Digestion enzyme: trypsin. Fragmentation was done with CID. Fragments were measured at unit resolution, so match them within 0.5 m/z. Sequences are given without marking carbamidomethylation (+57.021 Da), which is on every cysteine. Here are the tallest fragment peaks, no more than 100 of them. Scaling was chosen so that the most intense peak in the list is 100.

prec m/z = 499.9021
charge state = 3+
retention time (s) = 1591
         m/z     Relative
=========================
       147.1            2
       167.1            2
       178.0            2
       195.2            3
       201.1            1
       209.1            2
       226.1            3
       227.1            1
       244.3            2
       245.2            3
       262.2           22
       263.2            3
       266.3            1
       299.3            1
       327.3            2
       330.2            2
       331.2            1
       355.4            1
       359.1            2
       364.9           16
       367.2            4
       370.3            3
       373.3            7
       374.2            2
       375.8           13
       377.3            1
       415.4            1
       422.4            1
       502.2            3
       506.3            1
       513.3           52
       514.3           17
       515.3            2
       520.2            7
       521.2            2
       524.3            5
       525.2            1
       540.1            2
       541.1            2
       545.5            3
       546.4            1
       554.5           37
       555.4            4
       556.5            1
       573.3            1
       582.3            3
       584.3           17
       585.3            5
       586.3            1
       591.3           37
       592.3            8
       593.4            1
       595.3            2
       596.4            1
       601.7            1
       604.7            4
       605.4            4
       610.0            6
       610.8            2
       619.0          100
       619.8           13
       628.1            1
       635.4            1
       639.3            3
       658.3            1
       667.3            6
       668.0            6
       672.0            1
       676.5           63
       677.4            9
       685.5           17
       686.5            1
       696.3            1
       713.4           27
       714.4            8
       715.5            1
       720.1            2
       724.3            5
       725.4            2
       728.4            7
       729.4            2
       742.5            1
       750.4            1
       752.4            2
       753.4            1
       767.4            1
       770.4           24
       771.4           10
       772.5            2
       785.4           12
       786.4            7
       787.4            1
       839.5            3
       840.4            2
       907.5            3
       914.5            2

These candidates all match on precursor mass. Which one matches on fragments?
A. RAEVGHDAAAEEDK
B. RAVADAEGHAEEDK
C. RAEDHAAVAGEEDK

Select B (RAVADAEGHAEEDK). How many b and y ions match? 13 for A, 19 for B and 10 for C.

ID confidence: confident
Labelled peaks:
262.2  y2+
364.9  y6++
370.3  a4+
373.3  y3-H2O+
374.2  y3-H2O+ M+1
502.2  y4-H2O+
513.3  b5+
514.3  b5+ M+1
520.2  y4+
521.2  y4+ M+1
554.5  b11++
584.3  b6+
585.3  b6+ M+1
591.3  y5+
592.3  y5+ M+1
619.0  b12++
676.5  b13++
713.4  b7+
714.4  b7+ M+1
728.4  y6+
729.4  y6+ M+1
770.4  b8+
771.4  b8+ M+1
785.4  y7+
786.4  y7+ M+1
907.5  b9+